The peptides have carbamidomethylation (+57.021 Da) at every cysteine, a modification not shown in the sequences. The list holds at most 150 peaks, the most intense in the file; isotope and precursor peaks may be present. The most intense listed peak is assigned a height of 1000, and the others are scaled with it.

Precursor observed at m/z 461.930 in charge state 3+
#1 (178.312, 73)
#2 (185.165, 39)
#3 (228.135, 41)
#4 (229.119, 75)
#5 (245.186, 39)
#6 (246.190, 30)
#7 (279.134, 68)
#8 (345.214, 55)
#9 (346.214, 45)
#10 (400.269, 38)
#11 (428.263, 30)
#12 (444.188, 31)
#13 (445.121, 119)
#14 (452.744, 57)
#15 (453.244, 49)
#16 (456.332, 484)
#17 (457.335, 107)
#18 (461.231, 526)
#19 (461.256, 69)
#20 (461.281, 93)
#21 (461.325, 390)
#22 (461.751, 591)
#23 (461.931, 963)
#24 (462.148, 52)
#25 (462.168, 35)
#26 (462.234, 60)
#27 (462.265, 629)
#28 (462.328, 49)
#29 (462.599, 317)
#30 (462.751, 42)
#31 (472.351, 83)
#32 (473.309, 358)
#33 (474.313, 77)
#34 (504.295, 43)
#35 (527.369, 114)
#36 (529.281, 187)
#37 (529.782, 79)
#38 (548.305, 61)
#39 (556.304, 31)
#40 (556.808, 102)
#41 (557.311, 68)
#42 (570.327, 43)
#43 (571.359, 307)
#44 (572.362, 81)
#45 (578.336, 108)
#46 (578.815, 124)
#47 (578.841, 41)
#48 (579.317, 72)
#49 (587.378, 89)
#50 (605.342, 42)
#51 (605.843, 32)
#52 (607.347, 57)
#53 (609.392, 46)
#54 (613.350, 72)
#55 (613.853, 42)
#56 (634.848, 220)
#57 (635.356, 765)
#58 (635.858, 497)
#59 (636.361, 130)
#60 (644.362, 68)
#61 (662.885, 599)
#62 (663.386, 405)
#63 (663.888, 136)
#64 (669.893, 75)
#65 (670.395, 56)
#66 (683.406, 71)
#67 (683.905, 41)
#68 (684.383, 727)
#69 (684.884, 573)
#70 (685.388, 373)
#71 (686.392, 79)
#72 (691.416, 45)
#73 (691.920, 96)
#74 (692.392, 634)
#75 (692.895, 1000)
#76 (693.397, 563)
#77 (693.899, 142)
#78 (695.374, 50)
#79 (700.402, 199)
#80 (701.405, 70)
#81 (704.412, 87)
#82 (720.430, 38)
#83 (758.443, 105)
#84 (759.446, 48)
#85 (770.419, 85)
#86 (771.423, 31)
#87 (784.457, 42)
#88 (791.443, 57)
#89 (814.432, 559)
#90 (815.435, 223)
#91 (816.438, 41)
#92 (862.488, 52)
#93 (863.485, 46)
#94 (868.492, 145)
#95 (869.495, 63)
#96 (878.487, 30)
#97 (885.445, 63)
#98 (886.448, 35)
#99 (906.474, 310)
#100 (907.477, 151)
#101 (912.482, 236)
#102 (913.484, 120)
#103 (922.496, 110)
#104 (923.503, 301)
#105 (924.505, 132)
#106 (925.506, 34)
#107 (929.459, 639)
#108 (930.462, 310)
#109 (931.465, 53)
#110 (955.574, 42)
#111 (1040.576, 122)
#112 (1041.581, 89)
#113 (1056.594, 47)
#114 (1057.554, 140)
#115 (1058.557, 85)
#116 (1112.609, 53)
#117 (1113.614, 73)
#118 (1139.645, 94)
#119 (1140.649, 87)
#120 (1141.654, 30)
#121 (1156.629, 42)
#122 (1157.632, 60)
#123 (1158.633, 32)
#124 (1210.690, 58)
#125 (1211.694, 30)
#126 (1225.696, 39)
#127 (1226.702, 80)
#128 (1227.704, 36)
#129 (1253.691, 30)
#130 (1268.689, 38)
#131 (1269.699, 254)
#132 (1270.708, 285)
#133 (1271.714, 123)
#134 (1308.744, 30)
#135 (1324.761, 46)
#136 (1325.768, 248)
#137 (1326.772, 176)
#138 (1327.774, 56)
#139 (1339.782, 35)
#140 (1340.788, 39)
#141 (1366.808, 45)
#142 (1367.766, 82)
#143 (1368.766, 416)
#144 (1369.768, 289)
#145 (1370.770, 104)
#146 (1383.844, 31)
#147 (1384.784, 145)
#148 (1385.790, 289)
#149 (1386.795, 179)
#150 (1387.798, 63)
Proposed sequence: VEVKDPEDKVIL
Assignment confidence: 99%
Modified residues: none | Elemental formula: C62H106N14O21 | Calculated mass: 1382.7657 Da | Matched intensity: 53% | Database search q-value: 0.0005 | From protein: Transmembrane emp24 domain-containing protein 9 (TMED9, Q9BVK6) | Residues: 87-98 | Neutral mass: 1382.768 Da | Order not fixed by the main ion series: D5-P6
Explained peaks:
| m/z | ion |
|---|---|
| 229.119 | b2 |
| 245.186 | y2 |
| 345.214 | c3 |
| 456.332 | z4 |
| 457.335 | z4 M+1 |
| 461.931 | prec+++ |
| 472.351 | y4 |
| 473.309 | c4 |
| 474.313 | c4 M+1 |
| 529.281 | c9++ |
| 529.782 | c9++ M+1 |
| 570.327 | z10++ |
| 571.359 | z5 |
| 572.362 | z5 M+1 |
| 578.336 | y10++ |
| 578.815 | c10++ |
| 578.841 | y10++ M+1 |
| 579.317 | c10++ M+1 |
| 587.378 | y5 |
| 634.848 | z11++ |
| 635.356 | c11++ |
| 635.858 | c11++ M+1 |
| 636.361 | c11++ M+2 |
| 684.383 | c6-H |
| 685.388 | c6-H M+1 |
| 686.392 | c6-H M+2 |
| 692.392 | prec++ |
| 692.895 | prec++ M+1 |
| 693.397 | prec++ M+2 |
| 693.899 | prec++ M+3 |
| 700.402 | z6 |
| 701.405 | z6+H |
| 814.432 | c7 |
| 815.435 | c7 M+1 |
| 816.438 | c7 M+2 |
| 912.482 | z8 |
| 913.484 | z8+H |
| 929.459 | c8 |
| 930.462 | c8 M+1 |
| 931.465 | c8 M+2 |
| 1040.576 | z9 |
| 1041.581 | z9+H |
| 1056.594 | y9 |
| 1057.554 | c9 |
| 1058.557 | c9 M+1 |
| 1139.645 | z10 |
| 1140.649 | z10+H |
| 1141.654 | z10+H M+1 |
| 1156.629 | c10 |
| 1268.689 | z11 |
| 1269.699 | c11 |
| 1270.708 | c11 M+1 |
| 1271.714 | c11 M+2 |

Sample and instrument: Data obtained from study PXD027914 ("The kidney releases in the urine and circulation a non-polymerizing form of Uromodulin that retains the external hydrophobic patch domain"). Origin (species): Homo sapiens. The sample: method: Orbitrap Fusion Lumos, chymotrypsin digest, EThcD. The sample was digested using chymotrypsin. Fragmentation mode: EThcD.